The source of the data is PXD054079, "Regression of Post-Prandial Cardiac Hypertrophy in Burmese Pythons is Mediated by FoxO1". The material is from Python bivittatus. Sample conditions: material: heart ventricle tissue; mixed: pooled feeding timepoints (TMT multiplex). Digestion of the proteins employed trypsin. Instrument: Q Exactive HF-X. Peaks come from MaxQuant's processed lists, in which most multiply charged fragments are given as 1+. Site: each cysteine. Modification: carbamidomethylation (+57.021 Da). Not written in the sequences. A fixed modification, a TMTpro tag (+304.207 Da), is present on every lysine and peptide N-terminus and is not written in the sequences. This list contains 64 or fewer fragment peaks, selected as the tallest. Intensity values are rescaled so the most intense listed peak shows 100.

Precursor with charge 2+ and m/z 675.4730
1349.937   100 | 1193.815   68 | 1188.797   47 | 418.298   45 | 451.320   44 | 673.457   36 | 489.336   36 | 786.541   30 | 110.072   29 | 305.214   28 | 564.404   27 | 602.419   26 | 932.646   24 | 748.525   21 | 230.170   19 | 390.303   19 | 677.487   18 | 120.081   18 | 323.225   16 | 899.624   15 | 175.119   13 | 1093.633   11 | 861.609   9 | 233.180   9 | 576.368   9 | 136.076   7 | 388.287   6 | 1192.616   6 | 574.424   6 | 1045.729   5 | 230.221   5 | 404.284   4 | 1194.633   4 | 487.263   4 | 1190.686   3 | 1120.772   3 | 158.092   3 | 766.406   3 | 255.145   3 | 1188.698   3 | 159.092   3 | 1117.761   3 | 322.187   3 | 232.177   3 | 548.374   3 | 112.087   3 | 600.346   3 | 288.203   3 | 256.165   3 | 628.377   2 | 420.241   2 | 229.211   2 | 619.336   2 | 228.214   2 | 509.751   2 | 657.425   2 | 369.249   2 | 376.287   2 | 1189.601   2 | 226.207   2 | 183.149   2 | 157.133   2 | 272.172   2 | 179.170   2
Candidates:
1. IAIALLK, 40%
2. IAIALIK, 40%
3. LALAIIK, 10%
4. LALALLK, 10%
I/L variants: identical fragment masses.
Interpreted peaks for the first candidate:
256.17: int(AIA)
305.21: intact tag
369.25: int(AIAL)
390.30: a1
418.30: b1
451.32: y1
489.34: b2
564.40: y2
574.42: a3
602.42: b3
673.46: b4
677.49: y3
748.53: y4
786.54: b5
861.61: y5
899.62: b6
932.65: y6
1349.94: p